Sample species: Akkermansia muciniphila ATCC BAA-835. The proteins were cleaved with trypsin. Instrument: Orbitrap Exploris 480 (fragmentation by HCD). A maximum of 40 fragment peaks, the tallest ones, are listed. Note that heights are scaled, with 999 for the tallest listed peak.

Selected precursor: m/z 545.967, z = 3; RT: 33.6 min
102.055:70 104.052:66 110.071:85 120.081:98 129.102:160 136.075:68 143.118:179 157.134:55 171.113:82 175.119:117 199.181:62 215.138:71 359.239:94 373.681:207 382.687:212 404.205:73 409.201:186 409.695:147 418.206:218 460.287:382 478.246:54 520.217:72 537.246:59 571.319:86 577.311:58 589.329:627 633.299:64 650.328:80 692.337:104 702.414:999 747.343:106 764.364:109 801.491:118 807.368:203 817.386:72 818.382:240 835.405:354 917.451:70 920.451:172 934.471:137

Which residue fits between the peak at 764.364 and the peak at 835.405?
A residue mass of 71.037, that of alanine (A), matches the observed gap of 71.041.

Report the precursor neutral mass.
Multiplying (m/z − 1.00728) by 3 gives a neutral mass of 1634.879 Da.

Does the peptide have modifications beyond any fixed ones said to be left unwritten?
No, nothing to report.

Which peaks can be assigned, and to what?
175.12 [y1], 359.24 [y3], 460.29 [y4], 589.33 [y5], 702.41 [y6], 537.25 [b5], 650.33 [b6], 764.36 [b7], 382.69 [b7(2+)], 835.41 [b8], 418.21 [b8(2+)], 934.47 [b9], 571.32 [y5-H2O], 520.22 [b5-NH3], 633.30 [b6-NH3], 747.34 [b7-NH3], 373.68 [b7-H2O(2+)], 818.38 [b8-NH3], 409.20 [b8-H2O(2+)], 409.70 [b8-NH3(2+)], 917.45 [b9-NH3], 215.14 [int(TI)], 102.06 [imm E], 110.07 [imm H]

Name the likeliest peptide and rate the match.
#1 QAEHALNAVLETIAR | almost certain, 99%
Further peaks fit a co-eluting peptide: GILDDVCLSR/2 at m/z 545.78, with 171.11 [b2], 478.25 [y4], 577.31 [y5], 692.34 [y6], 807.37 [y7], 920.45 [y8]